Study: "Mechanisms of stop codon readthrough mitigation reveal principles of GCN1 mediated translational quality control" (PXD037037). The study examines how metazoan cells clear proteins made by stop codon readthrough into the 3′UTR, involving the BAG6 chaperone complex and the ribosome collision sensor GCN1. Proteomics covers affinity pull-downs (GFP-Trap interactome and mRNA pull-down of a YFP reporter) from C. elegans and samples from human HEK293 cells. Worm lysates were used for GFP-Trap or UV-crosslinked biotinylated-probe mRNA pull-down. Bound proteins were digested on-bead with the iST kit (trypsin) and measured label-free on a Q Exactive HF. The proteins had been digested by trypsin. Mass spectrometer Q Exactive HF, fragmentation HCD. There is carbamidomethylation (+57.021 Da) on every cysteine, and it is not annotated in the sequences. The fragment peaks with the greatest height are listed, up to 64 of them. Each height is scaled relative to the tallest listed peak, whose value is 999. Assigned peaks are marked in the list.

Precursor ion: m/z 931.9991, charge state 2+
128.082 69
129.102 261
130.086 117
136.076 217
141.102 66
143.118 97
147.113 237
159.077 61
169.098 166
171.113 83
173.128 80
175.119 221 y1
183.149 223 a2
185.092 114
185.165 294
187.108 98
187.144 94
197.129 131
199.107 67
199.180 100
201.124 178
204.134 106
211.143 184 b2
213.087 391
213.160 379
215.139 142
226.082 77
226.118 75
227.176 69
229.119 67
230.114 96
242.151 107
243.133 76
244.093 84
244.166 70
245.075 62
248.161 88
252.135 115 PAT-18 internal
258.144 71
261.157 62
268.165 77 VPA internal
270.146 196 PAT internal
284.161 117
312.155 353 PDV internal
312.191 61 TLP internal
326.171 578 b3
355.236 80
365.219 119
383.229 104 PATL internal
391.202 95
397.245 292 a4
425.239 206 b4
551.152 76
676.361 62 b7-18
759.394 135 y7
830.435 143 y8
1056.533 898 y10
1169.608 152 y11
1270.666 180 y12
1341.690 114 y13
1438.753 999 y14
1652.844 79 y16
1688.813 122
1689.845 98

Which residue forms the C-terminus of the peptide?
Arginine, i.e. R.

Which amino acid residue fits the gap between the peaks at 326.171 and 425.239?
Gap of 99.068 observed, consistent with residue mass 99.068 for valine (V).

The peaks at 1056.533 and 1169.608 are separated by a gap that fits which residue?
The gap is 113.075, which matches leucine or isoleucine (L/I), residue mass 113.084.

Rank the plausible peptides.
LPDVPATLPEAPSGELTR
How sure: very strong, 99%

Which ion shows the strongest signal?
The ion y14 accounts for m/z 1438.753: the last 14 residues (PATLPEAPSGELTR), charge 1+.

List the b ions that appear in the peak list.
b2, b3 and b4.

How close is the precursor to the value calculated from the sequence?
The expected m/z is 931.9965, making the error +2.7 ppm.